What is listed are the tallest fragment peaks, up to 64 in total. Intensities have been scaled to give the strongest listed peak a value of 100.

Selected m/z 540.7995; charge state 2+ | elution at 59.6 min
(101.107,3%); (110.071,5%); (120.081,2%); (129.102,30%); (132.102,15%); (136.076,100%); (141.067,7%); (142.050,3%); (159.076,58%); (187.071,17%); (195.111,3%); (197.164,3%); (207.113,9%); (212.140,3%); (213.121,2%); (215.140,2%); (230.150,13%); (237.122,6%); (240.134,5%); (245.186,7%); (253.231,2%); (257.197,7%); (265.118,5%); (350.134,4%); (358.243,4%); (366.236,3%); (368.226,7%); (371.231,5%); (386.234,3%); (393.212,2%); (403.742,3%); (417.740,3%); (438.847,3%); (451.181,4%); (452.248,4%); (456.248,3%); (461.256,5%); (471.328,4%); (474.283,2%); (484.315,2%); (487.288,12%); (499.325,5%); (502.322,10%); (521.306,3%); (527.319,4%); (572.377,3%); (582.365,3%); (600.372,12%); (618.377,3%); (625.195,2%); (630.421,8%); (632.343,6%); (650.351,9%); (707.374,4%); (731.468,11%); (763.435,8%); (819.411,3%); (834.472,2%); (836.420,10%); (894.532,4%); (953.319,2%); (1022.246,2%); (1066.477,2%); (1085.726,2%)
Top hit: DAYTKKELI [0.99]
Elemental formula: C49H81N11O16; Calculated monoisotopic mass: 1079.5863 Da; Precursor mass error: -1.7 ppm; Intensity explained: 65%; Backbone bonds with an ion: 7 of 8; Source protein: Talin-1 (TLN1, Q9Y490); Residues: 1943-1951; Organism: Homo sapiens; Residues the ladder does not order: D1-A2
What each peak is: 101.107 [imm(K)], 132.102 [y1], 136.076 [imm(Y)], 159.076 [a2], 187.071 [b2], 212.140 [int(TK-H2O)], 230.150 [int(TK)], 237.122 [int(YT-CO)], 245.186 [y2], 257.197 [int(KK)], 265.118 [int(YT)], 350.134 [b3], 358.243 [int(TKK)], 366.236 [y6^2], 371.231 [int(KEL)], 393.212 [int(YTK)], 451.181 [b4], 474.283 [y8-H2O^2], 484.315 [y4-H2O], 487.288 [int(TKKE)], 499.325 [int(KKEL)], 502.322 [y4], 521.306 [int(YTKK)], 630.421 [y5], 707.374 [b6], 731.468 [y6], 836.420 [b7], 894.532 [y7]

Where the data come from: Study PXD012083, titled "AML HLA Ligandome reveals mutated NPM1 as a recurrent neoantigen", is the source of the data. This one is from Homo sapiens. Recorded for this sample: material: peripheral blood mononuclear cells; clinical group: acute myeloid leukemia; extract: HLA-bound peptides (immunoprecipitation). The experiment did not involve protease digestion of the sample. Dissociation method: HCD.